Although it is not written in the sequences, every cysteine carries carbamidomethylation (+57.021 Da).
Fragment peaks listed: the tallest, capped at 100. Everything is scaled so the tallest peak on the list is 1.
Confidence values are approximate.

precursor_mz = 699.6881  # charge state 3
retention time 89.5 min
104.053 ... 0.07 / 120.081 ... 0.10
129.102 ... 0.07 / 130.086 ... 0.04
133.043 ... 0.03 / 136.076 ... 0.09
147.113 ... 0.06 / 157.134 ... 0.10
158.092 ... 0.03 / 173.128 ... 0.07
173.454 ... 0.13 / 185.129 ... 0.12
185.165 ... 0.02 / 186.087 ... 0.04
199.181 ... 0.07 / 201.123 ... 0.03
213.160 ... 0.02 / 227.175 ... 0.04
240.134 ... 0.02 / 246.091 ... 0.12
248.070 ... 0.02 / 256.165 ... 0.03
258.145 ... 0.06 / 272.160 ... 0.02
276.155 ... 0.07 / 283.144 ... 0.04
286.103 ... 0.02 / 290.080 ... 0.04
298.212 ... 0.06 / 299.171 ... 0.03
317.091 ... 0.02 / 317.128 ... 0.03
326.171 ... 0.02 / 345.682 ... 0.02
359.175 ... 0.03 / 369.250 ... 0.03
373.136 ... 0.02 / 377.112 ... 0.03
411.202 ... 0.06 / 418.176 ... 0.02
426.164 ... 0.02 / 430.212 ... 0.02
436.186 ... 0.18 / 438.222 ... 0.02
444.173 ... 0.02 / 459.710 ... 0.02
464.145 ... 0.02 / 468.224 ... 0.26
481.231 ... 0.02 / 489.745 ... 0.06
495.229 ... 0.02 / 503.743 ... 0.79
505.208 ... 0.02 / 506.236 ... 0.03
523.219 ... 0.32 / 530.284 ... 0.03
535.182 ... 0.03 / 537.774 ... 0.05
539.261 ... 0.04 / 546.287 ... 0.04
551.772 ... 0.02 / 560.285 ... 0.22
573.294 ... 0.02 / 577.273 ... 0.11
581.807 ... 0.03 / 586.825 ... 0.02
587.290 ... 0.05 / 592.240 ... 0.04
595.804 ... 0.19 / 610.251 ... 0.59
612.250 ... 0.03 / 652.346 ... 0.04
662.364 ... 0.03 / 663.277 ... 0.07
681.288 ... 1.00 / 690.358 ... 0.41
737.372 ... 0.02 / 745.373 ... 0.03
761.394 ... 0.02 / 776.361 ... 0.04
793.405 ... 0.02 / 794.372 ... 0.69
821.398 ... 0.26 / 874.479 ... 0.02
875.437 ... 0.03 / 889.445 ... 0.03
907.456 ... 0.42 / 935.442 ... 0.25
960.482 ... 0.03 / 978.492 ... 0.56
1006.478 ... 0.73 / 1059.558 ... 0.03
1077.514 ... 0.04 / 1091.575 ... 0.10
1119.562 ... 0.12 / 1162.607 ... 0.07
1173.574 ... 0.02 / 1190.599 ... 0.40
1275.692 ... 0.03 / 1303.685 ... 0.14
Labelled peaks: 147.113 is y_1 +K, 276.155 is y_2 +E, 436.186 is y_3 +C, 523.219 is y_4 +S, 610.251 is y_5 +S, 681.288 is y_6 +A, 794.372 is y_7 +L, 907.456 is y_8 +L, 978.492 is y_9 +A, 489.745 is y_9++, 1091.575 is y_10 +L, 546.287 is y_10++, 1162.607 is y_11 +A, 581.807 is y_11++, 506.236 is b_4, 577.273 is b_5 +A, 690.358 is b_6 +L, 345.682 is b_6++, 821.398 is b_7 +M, 411.202 is b_7++, 935.442 is b_8 +N, 468.224 is b_8++, 1006.478 is b_9 +A, 503.743 is b_9++, 1119.562 is b_10 +L, 560.285 is b_10++, 1190.599 is b_11 +A, 595.804 is b_11++, 1303.685 is b_12 +L, 652.346 is b_12++, 129.102 is y_1-H2O, 130.086 is y_1-NH3, 258.145 is y_2-H2O, 505.208 is y_4-H2O, 592.240 is y_5-H2O, 663.277 is y_6-H2O, 776.361 is y_7-H2O, 889.445 is y_8-H2O, 960.482 is y_9-H2O, 537.774 is y_10-NH3++, 573.294 is y_11-NH3++, 418.176 is b_3-NH3, 459.710 is b_8-NH3++, 495.229 is b_9-NH3++, 551.772 is b_10-NH3++, 1173.574 is b_11-NH3, 587.290 is b_11-NH3++, 662.364 is a_6, 793.405 is a_7, 1275.692 is a_12, 157.134 is internal AL-CO, 158.092 is internal NA-CO, 185.129 is internal AL, 186.087 is internal NA, 199.181 is internal LL-CO, 227.175 is internal LL, 246.091 is internal MN, 248.070 is internal SC, 256.165 is internal AAL, 272.160 is internal LAS, 290.080 is internal CE, 298.212 is internal LAL, 299.171 is internal NAL, 317.128 is internal MNA, 359.175 is internal LMN, 369.250 is internal ALAL, 377.112 is internal SCE, 430.212 is internal ALMN, 464.145 is internal SSCE, 104.053 is immonium M, 133.043 is immonium C(cam), 136.076 is immonium Y
Call: DRYAALMNALALLASSCEK, probability 99%
Chemical formula: C89H149N25O29S2
Precursor error: +1.4 ppm
Matched intensity: 91%
Cleavages seen: 15 of 18
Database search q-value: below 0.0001
Stretches of unproven order: D1-A4

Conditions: Species in the dataset: Sulfurospirillum multivorans and Sulfurospirillum cavolei NBRC 109482. Recorded for this sample: material: cells; extract: crude extract, short SDS gel cleanup. Peptides were generated by digestion with trypsin. Instrument: Orbitrap Fusion (fragmentation by HCD).